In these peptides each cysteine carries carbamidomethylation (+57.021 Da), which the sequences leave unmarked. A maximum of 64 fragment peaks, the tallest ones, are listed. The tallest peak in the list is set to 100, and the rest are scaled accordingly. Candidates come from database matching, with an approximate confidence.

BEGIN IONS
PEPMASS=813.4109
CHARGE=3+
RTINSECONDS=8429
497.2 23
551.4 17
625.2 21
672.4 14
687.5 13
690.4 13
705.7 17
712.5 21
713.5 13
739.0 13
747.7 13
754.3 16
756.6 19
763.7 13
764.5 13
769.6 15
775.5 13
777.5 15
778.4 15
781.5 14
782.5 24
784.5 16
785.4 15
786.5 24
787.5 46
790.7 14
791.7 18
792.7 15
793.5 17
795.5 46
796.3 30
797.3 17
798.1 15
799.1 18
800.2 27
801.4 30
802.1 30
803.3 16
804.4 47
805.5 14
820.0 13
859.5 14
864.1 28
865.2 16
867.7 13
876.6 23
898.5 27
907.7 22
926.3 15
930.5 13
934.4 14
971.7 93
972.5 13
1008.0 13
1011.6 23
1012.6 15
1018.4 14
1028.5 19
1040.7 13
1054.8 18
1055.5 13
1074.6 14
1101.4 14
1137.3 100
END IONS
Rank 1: SELSGNVIDLCPVGALTSKPYAF (confidence 99%)
Error: -3.7 ppm | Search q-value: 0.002 | Residues the ladder does not order: S1-V7, D9-L10, C11-T17, P20-Y21
Matched peaks:
497.2 y4
625.2 y5
705.7 y13^2
712.5 y6 or b14-H2O^2
804.4 b16-H2O^2
820.0 y15^2
864.1 b17^2
876.6 y16^2
907.7 b18^2
926.3 y8 or y17^2
971.7 b19^2
1028.5 b10
1101.4 b21^2
1137.3 b22^2

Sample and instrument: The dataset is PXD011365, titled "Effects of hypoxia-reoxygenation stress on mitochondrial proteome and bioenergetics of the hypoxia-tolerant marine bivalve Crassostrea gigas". The material is from Magallana gigas. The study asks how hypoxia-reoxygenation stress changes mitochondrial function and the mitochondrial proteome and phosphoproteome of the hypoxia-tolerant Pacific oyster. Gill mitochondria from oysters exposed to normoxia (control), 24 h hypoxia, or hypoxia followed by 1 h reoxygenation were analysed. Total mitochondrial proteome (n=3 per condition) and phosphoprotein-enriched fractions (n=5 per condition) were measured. Conditions of this sample: material: gill mitochondria; extract: phosphoprotein-enriched mitochondrial proteins. The sample was digested using trypsin. The method of fragmentation was CID. Low-resolution MS/MS; allow 0.5 m/z on fragment masses.